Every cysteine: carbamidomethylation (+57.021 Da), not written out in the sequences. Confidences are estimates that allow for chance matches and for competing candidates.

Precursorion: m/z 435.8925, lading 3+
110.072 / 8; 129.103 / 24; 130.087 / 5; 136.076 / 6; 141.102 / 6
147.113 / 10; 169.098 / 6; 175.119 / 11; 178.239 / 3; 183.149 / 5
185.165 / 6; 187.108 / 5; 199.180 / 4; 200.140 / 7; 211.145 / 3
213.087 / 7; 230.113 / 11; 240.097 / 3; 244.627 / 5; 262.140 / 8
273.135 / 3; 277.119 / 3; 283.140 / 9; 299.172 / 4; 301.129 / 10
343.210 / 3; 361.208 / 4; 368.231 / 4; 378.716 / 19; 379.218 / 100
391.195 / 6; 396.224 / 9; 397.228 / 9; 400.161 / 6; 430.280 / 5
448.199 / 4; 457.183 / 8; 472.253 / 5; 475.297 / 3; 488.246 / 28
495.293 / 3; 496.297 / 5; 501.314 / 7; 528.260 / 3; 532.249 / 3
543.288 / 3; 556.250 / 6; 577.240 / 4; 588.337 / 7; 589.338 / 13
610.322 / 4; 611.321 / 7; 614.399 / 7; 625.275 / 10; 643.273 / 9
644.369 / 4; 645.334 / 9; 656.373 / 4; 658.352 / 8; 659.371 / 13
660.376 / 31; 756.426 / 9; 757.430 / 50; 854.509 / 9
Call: YHFEIKPSER
ID confidence: fairly confident
Modified residues: none; Monoisotopic mass: 1304.6513 Da; Precursor mass error: +3.3 ppm; Cleavages seen: 6 of 9; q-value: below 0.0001; Stretches of unproven order: Y1-H2, I5-K6, S8-E9
Fragment matches:
ion	m/z
imm. H	110.07
imm. Y	136.08
y1	175.12
y4²⁺	244.63
a2	273.14
b2	301.13
y3	391.20
b3	448.20
y4	488.25
b4	577.24
Probable second peptide in the scan: IPANLVDK, 2+, precursor 435.26. Ions: y1 147.11, b2 211.15, y2 262.14, y3 361.21, b4 396.22, y5 588.34, y6 659.37, y7 756.43

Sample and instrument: Sampled organism(s): Moorella thermoacetica ATCC 39073. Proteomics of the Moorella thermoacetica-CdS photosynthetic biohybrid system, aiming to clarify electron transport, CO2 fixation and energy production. Enzyme: trypsin. Instrument: Orbitrap Fusion Lumos (fragmentation by HCD).